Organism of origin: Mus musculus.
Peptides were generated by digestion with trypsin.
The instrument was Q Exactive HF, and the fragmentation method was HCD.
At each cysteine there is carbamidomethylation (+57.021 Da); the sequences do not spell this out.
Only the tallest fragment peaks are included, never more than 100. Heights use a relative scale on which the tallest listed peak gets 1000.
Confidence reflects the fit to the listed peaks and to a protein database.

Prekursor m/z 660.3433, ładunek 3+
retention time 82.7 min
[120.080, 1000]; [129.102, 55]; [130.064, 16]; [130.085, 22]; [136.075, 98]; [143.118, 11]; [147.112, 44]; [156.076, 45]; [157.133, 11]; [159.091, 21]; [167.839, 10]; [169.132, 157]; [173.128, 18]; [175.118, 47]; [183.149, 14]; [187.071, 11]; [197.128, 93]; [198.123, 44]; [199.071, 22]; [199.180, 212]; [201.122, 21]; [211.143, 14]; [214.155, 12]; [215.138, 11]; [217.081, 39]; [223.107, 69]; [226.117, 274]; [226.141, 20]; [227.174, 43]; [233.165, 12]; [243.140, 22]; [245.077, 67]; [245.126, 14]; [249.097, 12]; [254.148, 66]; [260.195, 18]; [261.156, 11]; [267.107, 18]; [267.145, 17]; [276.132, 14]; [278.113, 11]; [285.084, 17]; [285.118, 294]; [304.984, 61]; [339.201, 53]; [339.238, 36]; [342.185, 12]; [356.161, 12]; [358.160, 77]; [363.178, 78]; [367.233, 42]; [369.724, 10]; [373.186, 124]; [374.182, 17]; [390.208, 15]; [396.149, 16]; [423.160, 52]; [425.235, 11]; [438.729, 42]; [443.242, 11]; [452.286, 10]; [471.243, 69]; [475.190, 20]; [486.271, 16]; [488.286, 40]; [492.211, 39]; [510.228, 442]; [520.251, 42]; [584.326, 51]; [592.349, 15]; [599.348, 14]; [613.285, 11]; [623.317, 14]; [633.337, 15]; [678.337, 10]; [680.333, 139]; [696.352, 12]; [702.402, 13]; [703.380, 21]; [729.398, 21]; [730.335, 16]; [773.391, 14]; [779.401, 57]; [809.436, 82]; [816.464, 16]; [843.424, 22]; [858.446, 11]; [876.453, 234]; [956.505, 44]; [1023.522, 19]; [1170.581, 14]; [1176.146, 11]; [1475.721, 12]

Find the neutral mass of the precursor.
Using (m/z − 1.00728) × 3, the mass is 1978.008 Da.

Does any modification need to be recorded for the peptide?
Yes, record deamidation on N3.

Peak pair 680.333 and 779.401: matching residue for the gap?
The step is 99.068; valine (V) has residue mass 99.068 and matches it.

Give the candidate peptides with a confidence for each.
  IIN(deam)ELPQFFPVGLPQHE [near certain]

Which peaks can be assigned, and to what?
- 120.080: Imm-F
- 169.132: internal PV-CO
- 183.149: internal LP-CO
- 197.128: internal PV
- 198.123: internal PQ-CO
- 199.180: a2
- 211.143: internal LP
- 217.081: internal N(deam)E-CO
- 226.117: internal PQ
- 227.174: b2
- 245.077: internal N(deam)E
- 245.126: internal FP
- 254.148: internal PVG
- 267.107: y2-H2O
- 276.132: internal QF
- 285.118: y2
- 339.201: internal LPQ
- 358.160: internal IN(deam)E
- 363.178: internal PQH
- 367.233: internal PVGL
- 373.186: internal PQF
- 390.208: y7(2+)
- 396.149: y3-NH3
- 438.729: y8(2+)
- 471.243: b4
- 486.271: internal LPQF
- 510.228: y4
- 520.251: internal PQFF
- 584.326: b5
- 623.317: y5
- 680.333: y6
- 779.401: y7
- 809.436: b7
- 858.446: y8-H2O
- 876.453: y8
- 956.505: b8
- 1023.522: y9
- 1170.581: y10

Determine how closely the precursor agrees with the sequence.
Theoretical m/z = 660.3473, thus error = -6.0 ppm.

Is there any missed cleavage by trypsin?
Zero missed sites.

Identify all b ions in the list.
b2, b4, b5, b7 and b8.